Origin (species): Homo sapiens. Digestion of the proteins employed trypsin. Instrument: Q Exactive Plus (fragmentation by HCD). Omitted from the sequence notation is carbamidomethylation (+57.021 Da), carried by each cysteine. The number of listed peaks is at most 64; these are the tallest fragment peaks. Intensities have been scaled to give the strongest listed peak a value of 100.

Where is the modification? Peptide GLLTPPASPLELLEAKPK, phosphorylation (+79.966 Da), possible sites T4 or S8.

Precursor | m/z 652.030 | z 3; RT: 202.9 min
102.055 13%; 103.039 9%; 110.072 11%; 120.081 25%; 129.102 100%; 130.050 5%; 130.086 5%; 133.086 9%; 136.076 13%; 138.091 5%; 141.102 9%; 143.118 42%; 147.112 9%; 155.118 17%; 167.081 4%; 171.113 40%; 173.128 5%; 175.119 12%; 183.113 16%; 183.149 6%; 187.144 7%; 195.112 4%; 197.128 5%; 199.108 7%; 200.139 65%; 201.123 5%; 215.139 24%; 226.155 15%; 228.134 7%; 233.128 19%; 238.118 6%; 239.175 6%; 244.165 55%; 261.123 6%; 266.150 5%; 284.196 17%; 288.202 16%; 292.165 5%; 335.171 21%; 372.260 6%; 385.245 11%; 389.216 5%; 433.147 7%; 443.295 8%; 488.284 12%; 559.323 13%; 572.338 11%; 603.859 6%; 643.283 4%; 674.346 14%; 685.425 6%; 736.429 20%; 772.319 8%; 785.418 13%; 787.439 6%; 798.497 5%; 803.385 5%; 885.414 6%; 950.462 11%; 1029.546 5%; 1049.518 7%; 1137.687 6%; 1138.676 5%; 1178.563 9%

The peptide is GLLTPPAS(ph)PLELLEAKPK; the site is S8. The site that agrees with b4 at 385.245 and y14++ at 785.418 is S8 and not T4.

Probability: 0.99
Fragment matches:
102.055	immonium E
129.102	y1-H2O
130.086	y1-NH3
143.118	a2
147.112	y1
171.113	b2
226.155	y2-H2O
244.165	y2
266.150	internal PPA
284.196	b3
372.260	y3
385.245	b4
433.147	internal PPAS(ph)
443.295	y4
572.338	y5
603.859	y11-H3PO4++
643.283	internal PPAS(ph)PL
685.425	y6
736.429	y14-H3PO4++
785.418	y14++
1137.687	y10
Probably mixed in: NLPYKVTQDELKEVFEDAAEIR, 4+, precursor 652.59. Ions: y1 175.119, b2 228.134, y2 288.202, y4 488.284, y6 674.346, y7 803.385, y8 950.462, y9 1049.518, y10 1178.563